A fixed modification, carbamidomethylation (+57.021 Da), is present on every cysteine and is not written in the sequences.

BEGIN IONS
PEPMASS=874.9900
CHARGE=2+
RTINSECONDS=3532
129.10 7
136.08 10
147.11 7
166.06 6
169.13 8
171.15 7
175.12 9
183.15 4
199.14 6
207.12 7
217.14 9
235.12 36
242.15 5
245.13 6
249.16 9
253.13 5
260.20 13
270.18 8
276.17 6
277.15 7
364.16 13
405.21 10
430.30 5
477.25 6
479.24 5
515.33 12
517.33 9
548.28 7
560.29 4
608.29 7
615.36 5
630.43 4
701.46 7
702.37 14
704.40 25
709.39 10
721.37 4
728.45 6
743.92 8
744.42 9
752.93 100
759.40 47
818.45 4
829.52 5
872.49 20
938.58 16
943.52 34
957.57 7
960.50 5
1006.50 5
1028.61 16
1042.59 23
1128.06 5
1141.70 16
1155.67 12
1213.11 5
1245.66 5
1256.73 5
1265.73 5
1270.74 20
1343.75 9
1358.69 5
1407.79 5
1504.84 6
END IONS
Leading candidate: LMPHELAQQALSGILK [0.99]
PTMs: none
Monoisotopic mass: 1747.9655 Da
Mass error: -0.0 ppm
Explained intensity: 53%
Protein: acetyl-CoA C-acyltransferase (PSYICH_LOCUS14316, A0A9P0DD85)
Taxon: Psylliodes chrysocephalus
Peak annotations:
* 129.10 = y1-H2O
* 147.11 = y1
* 207.12 = int(PH-CO)
* 217.14 = a2
* 235.12 = int(PH)
* 245.13 = b2
* 260.20 = y2
* 364.16 = int(PHE)
* 430.30 = y4
* 477.25 = int(PHEL)
* 479.24 = b4
* 517.33 = y5
* 548.28 = int(PHELA)
* 560.29 = b10^2
* 608.29 = b5
* 630.43 = y6
* 701.46 = y7
* 704.40 = y13^2
* 721.37 = b6
* 743.92 = y14-H2O^2
* 744.42 = y14-NH3^2
* 752.93 = y14^2
* 818.45 = y15^2
* 829.52 = y8
* 957.57 = y9
* 1028.61 = y10
* 1141.70 = y11
* 1270.74 = y12
* 1358.69 = b13-H2O
* 1407.79 = y13
* 1504.84 = y14

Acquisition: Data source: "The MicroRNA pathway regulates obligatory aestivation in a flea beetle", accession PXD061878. Source species: Psylliodes chrysocephalus. Conditions of this sample: material: whole body, adult females (pool of 4). Cleaved with trypsin. Instrument: Q Exactive; fragmentation: HCD.